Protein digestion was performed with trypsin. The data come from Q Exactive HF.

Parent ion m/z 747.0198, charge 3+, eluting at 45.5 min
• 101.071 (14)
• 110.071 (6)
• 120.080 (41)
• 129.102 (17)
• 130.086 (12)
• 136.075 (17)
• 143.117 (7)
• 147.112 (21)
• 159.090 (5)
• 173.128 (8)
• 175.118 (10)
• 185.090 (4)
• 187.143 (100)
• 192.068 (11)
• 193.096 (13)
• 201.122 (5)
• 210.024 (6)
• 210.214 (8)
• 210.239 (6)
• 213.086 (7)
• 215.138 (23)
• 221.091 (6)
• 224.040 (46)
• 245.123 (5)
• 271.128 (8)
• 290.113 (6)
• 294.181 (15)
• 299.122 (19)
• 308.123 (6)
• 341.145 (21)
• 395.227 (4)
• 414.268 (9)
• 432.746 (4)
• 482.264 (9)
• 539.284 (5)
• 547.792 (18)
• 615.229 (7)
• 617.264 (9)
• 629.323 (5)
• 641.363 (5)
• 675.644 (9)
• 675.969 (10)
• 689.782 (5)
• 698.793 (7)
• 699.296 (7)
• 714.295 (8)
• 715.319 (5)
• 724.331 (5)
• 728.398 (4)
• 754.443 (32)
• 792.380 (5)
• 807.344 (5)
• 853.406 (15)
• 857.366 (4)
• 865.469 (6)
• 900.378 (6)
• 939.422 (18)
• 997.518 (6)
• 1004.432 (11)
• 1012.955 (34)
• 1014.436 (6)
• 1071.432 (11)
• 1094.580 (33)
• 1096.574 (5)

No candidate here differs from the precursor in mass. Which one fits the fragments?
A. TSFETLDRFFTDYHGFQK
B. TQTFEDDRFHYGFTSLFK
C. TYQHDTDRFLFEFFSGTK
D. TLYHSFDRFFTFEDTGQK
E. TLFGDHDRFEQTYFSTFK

E

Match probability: 99%
Matched peaks: 147.112 y1, 294.181 y2, 395.227 y3, 482.264 y4, 629.323 y5, 792.380 y6, 853.406 y13^2+, 939.422 y15^2+, 1012.955 y16^2+, 675.644 y16^3+, 215.138 b2, 724.331 b12^2+, 129.102 y1-H2O, 130.086 y1-NH3, 1004.432 y16-NH3^2+, 715.319 b12-H2O^2+, 187.143 a2, 101.071 immonium Q, 110.071 immonium H, 120.080 immonium F, 136.075 immonium Y